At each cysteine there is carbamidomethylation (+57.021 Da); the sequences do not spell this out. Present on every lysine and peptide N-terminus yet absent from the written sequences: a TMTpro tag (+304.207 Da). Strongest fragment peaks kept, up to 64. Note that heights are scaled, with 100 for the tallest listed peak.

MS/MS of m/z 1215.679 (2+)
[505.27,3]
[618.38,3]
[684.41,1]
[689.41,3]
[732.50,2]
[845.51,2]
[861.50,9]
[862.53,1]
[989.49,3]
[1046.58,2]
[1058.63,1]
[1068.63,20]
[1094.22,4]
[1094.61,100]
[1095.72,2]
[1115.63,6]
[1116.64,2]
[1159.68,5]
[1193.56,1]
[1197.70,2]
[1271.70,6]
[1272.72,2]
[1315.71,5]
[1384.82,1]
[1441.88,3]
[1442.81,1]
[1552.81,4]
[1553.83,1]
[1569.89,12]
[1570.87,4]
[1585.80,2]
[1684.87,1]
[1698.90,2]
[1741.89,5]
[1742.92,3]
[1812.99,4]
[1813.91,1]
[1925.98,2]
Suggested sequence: AELAGDQGLGVGNVLTTLLER (confidence 99%)
Molecular formula: C99[13C]7H181N27[15N]2O35
Calculated monoisotopic mass: 2429.3450 Da
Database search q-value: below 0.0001
Source protein: Long-chain-fatty-acid--CoA ligase (KY5_6717, A0A291QJX0)
Residues: 8-28
Protein's organism: Streptomyces formicae
Order not shown by the fragments: A1-E2, G10-V11, N13-V14, T16-R21
Annotation: [(505.27, "b2"), (618.38, "b3"), (689.41, "b4"), (732.50, "y6"), (845.51, "y7"), (861.50, "b6"), (862.53, "b6+i"), (989.49, "b7"), (1046.58, "b8"), (1058.63, "y9"), (1115.63, "y10"), (1116.64, "y10+i"), (1159.68, "b9"), (1197.70, "y11-NH3"), (1271.70, "y12"), (1272.72, "y12+i"), (1315.71, "b11"), (1384.82, "y13"), (1441.88, "y14"), (1442.81, "y14+i"), (1552.81, "y15-NH3"), (1553.83, "y15-NH3+i"), (1569.89, "y15"), (1570.87, "y15+i"), (1585.80, "b14"), (1684.87, "y16"), (1698.90, "b15"), (1741.89, "y17"), (1742.92, "y17+i"), (1812.99, "y18"), (1813.91, "y18+i"), (1925.98, "y19")]

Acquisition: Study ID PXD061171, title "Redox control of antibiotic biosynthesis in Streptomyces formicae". The biological material was derived from Streptomyces formicae. Sample conditions: material: whole-cell biomass; medium: SFM agar; time: 5 days growth. The protein sample was treated with trypsin for digestion. Acquisition: CID on Orbitrap Eclipse. Fragment tolerance: 0.5 m/z.